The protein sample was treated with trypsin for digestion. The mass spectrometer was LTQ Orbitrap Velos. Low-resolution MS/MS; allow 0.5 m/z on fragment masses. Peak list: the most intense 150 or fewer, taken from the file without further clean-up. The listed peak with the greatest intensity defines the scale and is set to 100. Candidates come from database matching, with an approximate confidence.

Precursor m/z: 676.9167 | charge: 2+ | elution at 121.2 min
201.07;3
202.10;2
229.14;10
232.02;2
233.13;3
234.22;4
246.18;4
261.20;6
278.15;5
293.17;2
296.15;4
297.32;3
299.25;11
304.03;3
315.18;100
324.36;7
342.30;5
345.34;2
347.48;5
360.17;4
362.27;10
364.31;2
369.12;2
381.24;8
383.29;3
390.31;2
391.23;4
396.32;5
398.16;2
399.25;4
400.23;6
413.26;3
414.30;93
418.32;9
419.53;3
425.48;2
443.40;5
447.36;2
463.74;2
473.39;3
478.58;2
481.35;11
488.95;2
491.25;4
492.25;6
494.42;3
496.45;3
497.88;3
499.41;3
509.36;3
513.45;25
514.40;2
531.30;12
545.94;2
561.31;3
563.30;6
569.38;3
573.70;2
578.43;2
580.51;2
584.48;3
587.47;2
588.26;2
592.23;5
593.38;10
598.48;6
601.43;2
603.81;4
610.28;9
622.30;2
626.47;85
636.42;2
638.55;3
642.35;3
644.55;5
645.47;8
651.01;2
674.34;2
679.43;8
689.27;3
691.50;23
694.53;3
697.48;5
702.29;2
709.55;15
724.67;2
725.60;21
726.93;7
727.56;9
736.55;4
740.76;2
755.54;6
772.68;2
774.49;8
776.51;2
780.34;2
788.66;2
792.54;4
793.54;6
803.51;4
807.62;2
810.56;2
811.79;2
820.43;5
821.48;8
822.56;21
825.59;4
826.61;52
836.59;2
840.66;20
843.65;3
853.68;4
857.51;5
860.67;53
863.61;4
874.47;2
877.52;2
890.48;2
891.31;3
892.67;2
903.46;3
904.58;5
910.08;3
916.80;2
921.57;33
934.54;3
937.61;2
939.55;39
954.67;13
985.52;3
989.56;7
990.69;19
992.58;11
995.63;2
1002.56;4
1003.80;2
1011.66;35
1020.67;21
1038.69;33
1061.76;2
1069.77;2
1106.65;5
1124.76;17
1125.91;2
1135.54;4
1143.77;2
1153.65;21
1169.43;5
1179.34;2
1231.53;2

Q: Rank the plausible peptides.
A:
- EVLGQTVLVVPAK 99%

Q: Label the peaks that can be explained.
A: 229.14 = b2 | 315.18 = y3 | 342.30 = b3 | 381.24 = b4-H2O | 396.32 = y4-H2O | 399.25 = b4 | 414.30 = y4 | 499.41 = a5 | 509.36 = b5-H2O | 513.45 = y5 | 514.40 = y5 iso1 | 610.28 = b6-H2O | 626.47 = y6 | 709.55 = b7-H2O | 725.60 = y7 | 727.56 = b7 | 822.56 = b8-H2O | 826.61 = y8 | 840.66 = b8 | 921.57 = b9-H2O | 937.61 = y9-NH3 | 939.55 = b9 | 954.67 = y9 | 1011.66 = y10 | 1020.67 = b10-H2O | 1038.69 = b10 | 1124.76 = y11 | 1125.91 = y11 iso1

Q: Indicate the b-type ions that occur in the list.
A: b2, b3, b4, b7, b8, b9 and b10.